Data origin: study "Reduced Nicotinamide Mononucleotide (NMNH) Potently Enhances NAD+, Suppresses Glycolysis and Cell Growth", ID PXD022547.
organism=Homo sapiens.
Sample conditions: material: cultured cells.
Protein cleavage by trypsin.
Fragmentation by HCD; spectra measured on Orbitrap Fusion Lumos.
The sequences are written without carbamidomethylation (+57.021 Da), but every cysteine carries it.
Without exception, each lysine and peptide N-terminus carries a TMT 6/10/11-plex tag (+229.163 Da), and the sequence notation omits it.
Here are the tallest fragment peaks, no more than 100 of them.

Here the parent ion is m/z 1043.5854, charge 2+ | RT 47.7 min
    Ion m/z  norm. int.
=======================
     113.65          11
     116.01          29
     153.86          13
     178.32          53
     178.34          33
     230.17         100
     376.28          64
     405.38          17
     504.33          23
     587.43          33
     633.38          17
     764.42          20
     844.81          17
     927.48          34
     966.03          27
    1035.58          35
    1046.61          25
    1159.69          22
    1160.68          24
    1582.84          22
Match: KMAQELYMEQK
Certainty: secure, 99%
Other contenders: none close
Modified residues: only the fixed ones | Chemical formula: C84[13C]12H159N18[15N]3O25S2 | Calculated monoisotopic mass: 2085.1571 Da | Error: -0.4 ppm | Matched intensity: 58% | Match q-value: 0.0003 | From protein: Eukaryotic translation initiation factor 3 subunit B (EIF3B, P55884) | Protein positions: 762-772 | Precursor neutral mass: 2085.156 Da | Stretches of unproven order: M2-E5
Peak labels: {"376.28": "y1", "504.33": "y2", "633.38": "y3", "764.42": "y4", "927.48": "y5", "587.43": "b1", "1046.61": "b5", "1159.69": "b6", "1582.84": "b9", "230.17": "tag ion"}